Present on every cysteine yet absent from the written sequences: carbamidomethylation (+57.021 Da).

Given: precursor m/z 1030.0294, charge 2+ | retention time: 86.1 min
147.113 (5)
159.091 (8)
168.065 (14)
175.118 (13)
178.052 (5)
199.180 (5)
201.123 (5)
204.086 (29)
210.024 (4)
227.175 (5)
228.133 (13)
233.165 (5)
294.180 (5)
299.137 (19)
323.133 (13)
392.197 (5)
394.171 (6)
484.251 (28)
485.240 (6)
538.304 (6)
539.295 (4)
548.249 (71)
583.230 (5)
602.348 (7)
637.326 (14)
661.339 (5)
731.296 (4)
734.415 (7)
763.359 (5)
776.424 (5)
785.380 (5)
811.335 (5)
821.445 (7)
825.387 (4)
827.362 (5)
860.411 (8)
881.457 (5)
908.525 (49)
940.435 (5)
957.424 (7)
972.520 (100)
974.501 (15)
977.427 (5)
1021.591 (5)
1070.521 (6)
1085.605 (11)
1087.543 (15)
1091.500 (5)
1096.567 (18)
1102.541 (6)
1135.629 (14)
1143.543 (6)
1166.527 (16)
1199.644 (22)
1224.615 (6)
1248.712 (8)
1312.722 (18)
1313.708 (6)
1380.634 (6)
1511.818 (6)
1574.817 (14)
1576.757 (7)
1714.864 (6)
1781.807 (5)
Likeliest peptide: GEANLDFLNIPLTIPEM[+15.9949]R
Match confidence: 85%
Also possible: nothing close
Modifications: oxidation on M17; Chemical formula: C91H147N23O29S; Precursor error: -0.6 ppm; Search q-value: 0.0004; Protein match: Apolipoprotein B-100 (APOB, P04114); Protein positions: 3119-3136; Specificity: one end was not made by the enzyme; Residues whose order the peaks leave open: G1-L5, D6-F7, P11-T13, P15-M17
Peak assignments:
m/z 175.118: y(1)
m/z 228.133: int. NL
m/z 484.251: y(4)-CH4SO
m/z 485.240: b(5)
m/z 548.249: y(4)
m/z 583.230: b(6)-NH3
m/z 661.339: y(5)
m/z 860.411: b(8)
m/z 908.525: y(8)-CH4SO
m/z 957.424: b(9)-NH3
m/z 972.520: y(8)
m/z 1070.521: b(10)-NH3
m/z 1085.605: y(9)
m/z 1087.543: b(10)
m/z 1199.644: y(10)
m/z 1312.722: y(11)
m/z 1511.818: b(14)
m/z 1574.817: y(13)

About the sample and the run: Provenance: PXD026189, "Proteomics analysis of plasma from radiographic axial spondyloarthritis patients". The sample was taken from Homo sapiens. Sample conditions: material: depleted plasma; treatment: adalimumab; clinical group: axial spondyloarthritis, responder. Protease: trypsin. Measurements were performed with Q Exactive HF as the instrument.